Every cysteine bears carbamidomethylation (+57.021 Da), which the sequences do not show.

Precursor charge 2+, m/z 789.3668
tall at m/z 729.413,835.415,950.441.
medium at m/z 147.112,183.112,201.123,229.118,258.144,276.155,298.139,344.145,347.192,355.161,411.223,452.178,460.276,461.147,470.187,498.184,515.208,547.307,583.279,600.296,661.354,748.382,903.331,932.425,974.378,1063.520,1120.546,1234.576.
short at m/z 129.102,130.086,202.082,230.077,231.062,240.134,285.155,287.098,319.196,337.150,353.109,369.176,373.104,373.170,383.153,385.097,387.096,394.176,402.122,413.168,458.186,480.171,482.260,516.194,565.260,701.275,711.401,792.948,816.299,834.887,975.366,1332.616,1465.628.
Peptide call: LDDNGLDSSNSLAEK, almost certain
Chemical formula: C63H104N18O29 | Cleavages seen: 13 of 14 | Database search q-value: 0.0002 | Neutral mass: 1576.719 Da
Peak annotations: 950.441 y9, 835.415 y8, 347.192 y3, 1120.546 y11, 748.382 y7, 1063.520 y10, 229.118 b2, 498.184 b5-17, 344.145 b3, 147.112 y1, 515.208 b5, 258.144 y2-18, 201.123 a2, 460.276 y4, 932.425 y9-18, 547.307 y5, 661.354 y6, 276.155 y2, 287.098 internal DNG, 231.062 internal DD, 129.102 y1-18, 230.077 internal DN, 458.186 b4, 285.155 internal NGL, 130.086 y1-17, 373.170 internal GLDS, 402.122 internal DDNG, 202.082 internal SN

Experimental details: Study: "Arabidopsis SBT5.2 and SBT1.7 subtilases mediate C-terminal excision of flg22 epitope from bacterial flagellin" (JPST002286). Conditions of this sample: organism: Arabidopsis thaliana; strain: Columbia; material: native 2D gel piece of submerged culture medium; genotype: wild type; medium: B5 liquid medium with 1% sucrose; extract: in-gel Lys-C/trypsin digest. The digestion used trypsin. Spectra were recorded on Q Exactive using HCD fragmentation.